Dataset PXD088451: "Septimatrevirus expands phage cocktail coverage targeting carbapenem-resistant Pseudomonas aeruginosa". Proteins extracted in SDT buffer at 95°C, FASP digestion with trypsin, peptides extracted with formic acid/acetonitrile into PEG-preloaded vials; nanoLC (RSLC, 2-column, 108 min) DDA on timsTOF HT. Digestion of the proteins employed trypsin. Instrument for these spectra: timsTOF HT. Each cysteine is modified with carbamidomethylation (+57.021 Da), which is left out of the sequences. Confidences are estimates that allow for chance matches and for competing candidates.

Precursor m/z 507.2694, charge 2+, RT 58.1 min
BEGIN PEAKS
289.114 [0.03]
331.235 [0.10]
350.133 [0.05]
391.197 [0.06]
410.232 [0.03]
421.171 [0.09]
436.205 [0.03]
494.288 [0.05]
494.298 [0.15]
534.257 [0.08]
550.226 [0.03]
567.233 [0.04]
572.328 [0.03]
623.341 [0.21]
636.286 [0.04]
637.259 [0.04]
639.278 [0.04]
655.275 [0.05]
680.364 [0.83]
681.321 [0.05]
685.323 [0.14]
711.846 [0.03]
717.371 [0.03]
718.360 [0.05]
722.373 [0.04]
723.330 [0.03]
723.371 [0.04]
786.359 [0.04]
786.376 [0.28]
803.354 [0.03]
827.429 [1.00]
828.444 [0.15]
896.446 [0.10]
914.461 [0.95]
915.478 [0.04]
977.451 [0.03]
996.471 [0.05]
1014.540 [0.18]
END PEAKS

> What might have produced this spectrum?
VSFGEYALK (99%)

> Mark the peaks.
y3 331.235; y4 494.298; y5 623.341; y6 680.364; y7 827.429; y8 914.461; b4 391.197; y8-H2O 896.446; GEY internal 350.133; SFGE internal 421.171

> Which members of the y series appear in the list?
y3, y4, y5, y6, y7 and y8.

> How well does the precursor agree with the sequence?
The calculated value is m/z 507.2687, and the resulting error is +1.3 ppm.

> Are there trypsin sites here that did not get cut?
None present.

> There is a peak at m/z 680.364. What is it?
The signal at m/z 680.364 corresponds to y6, namely the last 6 residues (GEYALK), charge 1+.